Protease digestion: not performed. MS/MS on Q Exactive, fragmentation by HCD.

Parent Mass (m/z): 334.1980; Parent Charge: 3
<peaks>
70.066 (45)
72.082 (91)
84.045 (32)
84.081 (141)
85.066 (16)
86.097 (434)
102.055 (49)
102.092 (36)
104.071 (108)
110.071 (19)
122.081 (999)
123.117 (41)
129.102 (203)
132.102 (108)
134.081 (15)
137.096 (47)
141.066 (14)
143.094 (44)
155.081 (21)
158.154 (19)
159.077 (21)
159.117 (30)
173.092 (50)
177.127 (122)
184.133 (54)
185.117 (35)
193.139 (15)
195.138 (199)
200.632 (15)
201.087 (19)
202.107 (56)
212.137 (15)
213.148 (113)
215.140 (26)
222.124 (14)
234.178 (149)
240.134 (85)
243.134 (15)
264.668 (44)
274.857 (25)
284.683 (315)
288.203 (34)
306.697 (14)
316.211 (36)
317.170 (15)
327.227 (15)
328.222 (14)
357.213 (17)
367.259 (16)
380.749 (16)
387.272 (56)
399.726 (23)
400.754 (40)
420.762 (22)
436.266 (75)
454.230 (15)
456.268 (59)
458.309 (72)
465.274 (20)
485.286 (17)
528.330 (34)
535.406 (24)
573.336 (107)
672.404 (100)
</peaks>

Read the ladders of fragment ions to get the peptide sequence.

The precursor has m/z 334.1980 and charge 3+, which gives a neutral mass of 999.572 Da.

Stepping through the y ions from the C-terminus, beginning from water plus a proton (19.018):
y1 132.102: +113.084 = L/I
y2 288.203: +156.101 = R
y3 387.272: +99.069 = V
y4 458.309: +71.037 = A
y5 573.336: +115.027 = D
y6 672.404: +99.068 = V
Spacing between the final y ion and MH+: 328.18 = a stretch of undetermined residues

Sequence with mass gaps: <328.18>VDAVRL. L = Leu or Ile.

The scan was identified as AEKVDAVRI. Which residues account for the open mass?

328.18: AEK, 328.175 by calculation
The whole peptide comes to 999.571 Da, against 999.572 measured.

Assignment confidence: 99%
Peaks accounted for: {"V immonium": 72.082, "E-H2O immonium": 84.045, "K-NH3 immonium": 84.081, "L/I immonium": 86.097, "E immonium": 102.055, "y1": 132.102, "a2": 173.092, "b2": 201.087, "y2": 288.203, "int EKV": 357.213, "y3": 387.272, "y7^2+": 400.754, "y8-H2O^2+": 456.268, "y4": 458.309, "y8^2+": 465.274, "y5": 573.336, "y6": 672.404}